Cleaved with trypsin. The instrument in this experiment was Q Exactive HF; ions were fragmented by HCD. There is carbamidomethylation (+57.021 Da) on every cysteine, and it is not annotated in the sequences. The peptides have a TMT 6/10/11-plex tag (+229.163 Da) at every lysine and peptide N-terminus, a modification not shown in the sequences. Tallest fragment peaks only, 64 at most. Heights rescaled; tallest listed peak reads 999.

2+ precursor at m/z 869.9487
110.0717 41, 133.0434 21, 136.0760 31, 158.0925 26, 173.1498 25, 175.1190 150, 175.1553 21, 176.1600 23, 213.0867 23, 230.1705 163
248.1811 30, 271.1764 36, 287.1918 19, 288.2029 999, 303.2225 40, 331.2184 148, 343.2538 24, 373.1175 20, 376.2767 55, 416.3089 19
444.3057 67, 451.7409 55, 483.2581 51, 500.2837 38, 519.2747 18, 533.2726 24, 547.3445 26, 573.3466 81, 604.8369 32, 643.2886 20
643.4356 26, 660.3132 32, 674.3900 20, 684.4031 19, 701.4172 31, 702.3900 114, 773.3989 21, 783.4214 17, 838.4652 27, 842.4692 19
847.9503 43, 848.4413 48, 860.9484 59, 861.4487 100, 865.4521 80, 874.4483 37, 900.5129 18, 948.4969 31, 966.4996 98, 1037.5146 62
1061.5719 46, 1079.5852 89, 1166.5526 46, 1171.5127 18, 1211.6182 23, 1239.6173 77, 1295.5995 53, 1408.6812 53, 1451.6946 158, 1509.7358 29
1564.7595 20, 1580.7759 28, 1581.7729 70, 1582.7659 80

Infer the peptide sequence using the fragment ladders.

The neutral mass calculated from the precursor m/z 869.9487 and charge 2+ is 1737.883 Da.

The y series is read from the C-terminus and starts from water plus a proton (19.018):
y1 175.1190: +156.1012 = R
y2 288.2029: +113.0839 = L/I
y4 500.2837: +212.0808 = a gap, perhaps D + P
y5 660.3132: +160.0295 = C(+57.02)
y6 773.3989: +113.0857 = L/I
y7 874.4483: +101.0494 = T
y8 1037.5146: +163.0663 = Y
y9 1166.5526: +129.0380 = E
y10 1295.5995: +129.0469 = E
y11 1408.6812: +113.0817 = L/I
Final y -> MH+: 330.21 = T with the terminal +229.16

We read the b series from the N-terminus, starting from a proton (1.007):
b1 331.2184: +330.2111 = T with the terminal +229.16
b2 444.3057: +113.0873 = L/I
b3 573.3466: +129.0409 = E
b4 702.3900: +129.0434 = E
b5 865.4521: +163.0621 = Y
b6 966.4996: +101.0475 = T
b7 1079.5852: +113.0856 = L/I
b8 1239.6173: +160.0321 = C(+57.02)
b10 1451.6946: +212.0773 = a gap, perhaps D + P
Difference between MH+ less water and the last b ion: 269.18 = a gap, perhaps L/I + R

Together the steps give TLEEYTLC{212.0773}LR, with each open stretch written as its mass. Leu and Ile weigh the same, so both are written L.

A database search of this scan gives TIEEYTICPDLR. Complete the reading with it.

PD weighs 212.080, for the gap of 212.0773.
Whole peptide: calculated 1737.881 Da, measured 1737.883.

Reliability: 99%
Ion assignments: 133.04 [imm(C(cam))]; 136.08 [imm(Y)]; 158.09 [y1-NH3]; 175.12 [y1]; 213.09 [internal PD]; 230.17 [tag ion]; 271.18 [y2-NH3]; 288.20 [y2]; 303.22 [a1]; 331.22 [b1]; 373.12 [internal CPD]; 416.31 [a2]; 444.31 [b2]; 483.26 [y4-NH3]; 500.28 [y4]; 573.35 [b3]; 643.29 [y5-NH3]; 660.31 [y5]; 674.39 [a4]; 702.39 [b4]; 773.40 [y6]; 860.95 [p-H2O²⁺]; 861.45 [p-H2O²⁺ isotope]; 865.45 [b5]; 874.45 [y7]; 948.50 [b6-H2O]; 966.50 [b6]; 1037.51 [y8]; 1061.57 [b7-H2O]; 1079.59 [b7]; 1166.55 [y9]; 1211.62 [a8]; 1239.62 [b8]; 1295.60 [y10]; 1408.68 [y11]; 1451.69 [b10]